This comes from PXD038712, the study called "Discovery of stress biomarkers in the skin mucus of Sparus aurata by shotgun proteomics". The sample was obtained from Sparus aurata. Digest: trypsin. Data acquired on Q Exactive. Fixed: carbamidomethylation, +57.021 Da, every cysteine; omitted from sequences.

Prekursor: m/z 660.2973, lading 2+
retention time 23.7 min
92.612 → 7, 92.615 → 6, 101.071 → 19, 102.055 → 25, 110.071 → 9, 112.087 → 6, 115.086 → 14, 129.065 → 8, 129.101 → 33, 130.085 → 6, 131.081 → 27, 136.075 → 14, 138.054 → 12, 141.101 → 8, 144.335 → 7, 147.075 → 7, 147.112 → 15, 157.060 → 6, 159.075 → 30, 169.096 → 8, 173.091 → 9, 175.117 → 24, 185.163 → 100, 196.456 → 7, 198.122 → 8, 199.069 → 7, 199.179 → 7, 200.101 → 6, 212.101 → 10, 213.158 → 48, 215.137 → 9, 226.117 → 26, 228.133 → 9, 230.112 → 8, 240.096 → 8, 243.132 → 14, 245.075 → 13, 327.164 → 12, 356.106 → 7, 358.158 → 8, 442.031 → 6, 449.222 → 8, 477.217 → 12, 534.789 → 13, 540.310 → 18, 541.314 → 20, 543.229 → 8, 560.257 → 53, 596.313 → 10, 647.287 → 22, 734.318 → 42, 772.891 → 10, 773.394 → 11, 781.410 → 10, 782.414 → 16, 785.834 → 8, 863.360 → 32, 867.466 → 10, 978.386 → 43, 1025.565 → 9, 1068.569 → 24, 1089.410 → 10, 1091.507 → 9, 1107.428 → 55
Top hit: VLEDESSPQCR (99%)
Chemical formula: C52H86N16O22S; Monoisotopic mass: 1318.5823 Da; Mass error: -1.7 ppm; Share of listed intensity explained: 53%; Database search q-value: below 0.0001; Source protein: GC-rich sequence DNA-binding factor 2 (gcfc2, A0A671UZV8); Observed mass: 1318.580 Da; Order not shown by the fragments: V1-L2, P8-C10
Labelled peaks: 101.071 is immonium Q, 102.055 is immonium E, 112.087 is immonium R-NH3, 175.117 is y1, 185.163 is a2, 198.122 is PQ-CO internal, 213.158 is b2, 215.137 is LE-CO internal, 226.117 is PQ internal, 243.132 is LE internal, 245.075 is ED internal, 358.158 is LED internal, 543.229 is y4-NH3, 560.257 is y4, 647.287 is y5, 734.318 is y6, 863.360 is y7, 978.386 is y8, 1089.410 is y9-H2O, 1107.428 is y9